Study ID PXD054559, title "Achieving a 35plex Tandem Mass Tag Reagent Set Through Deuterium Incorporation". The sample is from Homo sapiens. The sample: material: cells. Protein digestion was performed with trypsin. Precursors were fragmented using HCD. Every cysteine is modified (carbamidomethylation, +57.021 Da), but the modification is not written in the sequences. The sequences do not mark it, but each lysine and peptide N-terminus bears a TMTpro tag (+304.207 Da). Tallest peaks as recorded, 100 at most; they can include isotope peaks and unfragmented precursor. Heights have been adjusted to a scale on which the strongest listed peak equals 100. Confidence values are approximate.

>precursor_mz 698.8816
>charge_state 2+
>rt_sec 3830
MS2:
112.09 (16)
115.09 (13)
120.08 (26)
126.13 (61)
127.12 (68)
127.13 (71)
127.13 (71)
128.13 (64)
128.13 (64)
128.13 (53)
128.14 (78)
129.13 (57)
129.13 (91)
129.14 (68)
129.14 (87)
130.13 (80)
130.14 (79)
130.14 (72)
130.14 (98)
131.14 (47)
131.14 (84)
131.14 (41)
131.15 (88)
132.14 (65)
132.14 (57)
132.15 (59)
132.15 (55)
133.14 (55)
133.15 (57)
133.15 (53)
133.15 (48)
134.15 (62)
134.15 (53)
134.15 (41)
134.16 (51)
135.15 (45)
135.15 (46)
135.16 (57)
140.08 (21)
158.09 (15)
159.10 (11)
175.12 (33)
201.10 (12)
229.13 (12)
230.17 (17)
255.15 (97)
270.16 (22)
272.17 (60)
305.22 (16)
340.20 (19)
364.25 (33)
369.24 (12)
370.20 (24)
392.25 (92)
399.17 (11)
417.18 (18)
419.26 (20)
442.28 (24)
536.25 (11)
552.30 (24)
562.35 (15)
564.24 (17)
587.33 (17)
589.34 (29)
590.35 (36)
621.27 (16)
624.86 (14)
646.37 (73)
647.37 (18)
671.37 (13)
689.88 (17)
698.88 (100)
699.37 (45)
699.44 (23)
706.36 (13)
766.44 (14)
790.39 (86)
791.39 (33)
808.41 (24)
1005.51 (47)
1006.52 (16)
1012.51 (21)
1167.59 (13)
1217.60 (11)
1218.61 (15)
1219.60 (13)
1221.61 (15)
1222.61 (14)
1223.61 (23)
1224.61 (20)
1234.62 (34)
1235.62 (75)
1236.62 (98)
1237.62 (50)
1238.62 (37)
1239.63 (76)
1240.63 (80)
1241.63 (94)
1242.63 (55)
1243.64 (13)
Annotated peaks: 112.09 (imm R-NH3), 120.08 (imm F), 126.13 (tag reporter), 127.12 (tag reporter), 127.13 (tag reporter), 127.13 (tag reporter), 128.13 (tag reporter), 128.13 (tag reporter), 128.13 (tag reporter), 128.14 (tag reporter), 129.13 (tag reporter), 129.13 (tag reporter), 129.14 (tag reporter), 129.14 (tag reporter), 130.13 (tag reporter), 130.14 (tag reporter), 130.14 (tag reporter), 130.14 (tag reporter), 131.14 (tag reporter), 131.14 (tag reporter), 131.14 (tag reporter), 131.15 (tag reporter), 132.14 (tag reporter), 132.14 (tag reporter), 132.15 (tag reporter), 132.15 (tag reporter), 133.14 (tag reporter), 133.15 (tag reporter), 133.15 (tag reporter), 133.15 (tag reporter), 134.15 (tag reporter), 134.15 (tag reporter), 134.15 (tag reporter), 134.16 (tag reporter), 135.15 (tag reporter), 135.15 (tag reporter), 135.16 (tag reporter), 158.09 (y1-NH3), 175.12 (y1), 255.15 (y2-NH3), 272.17 (y2), 305.22 (tag ion), 364.25 (a1), 392.25 (b1), 399.17 (internal PTW(+31.99)-H2O), 417.18 (internal PTW(+31.99)), 442.28 (y4), 536.25 (internal W(+31.99)FGI), 562.35 (a3), 564.24 (internal PTW(+31.99)F), 589.34 (y5), 590.35 (b3), 621.27 (internal PTW(+31.99)FG), 689.88 (precursor-H2O(2+)), 698.88 (precursor(2+)), 790.39 (y6-NH3), 791.39 (y6-NH3 13C), 808.41 (b4), 1005.51 (y8), 1006.52 (y8 13C), 1012.51 (b6)
Candidates, best first:
- SPTW(+31.99)FGIPR [high]
Formula: C59[13C]7H98N14[15N]2O17; Calculated mass: 1395.7471 Da; Protein: General transcription factor II-I (GTF2I, P78347); Neutral mass: 1395.749 Da; Order not shown by the fragments: P2-T3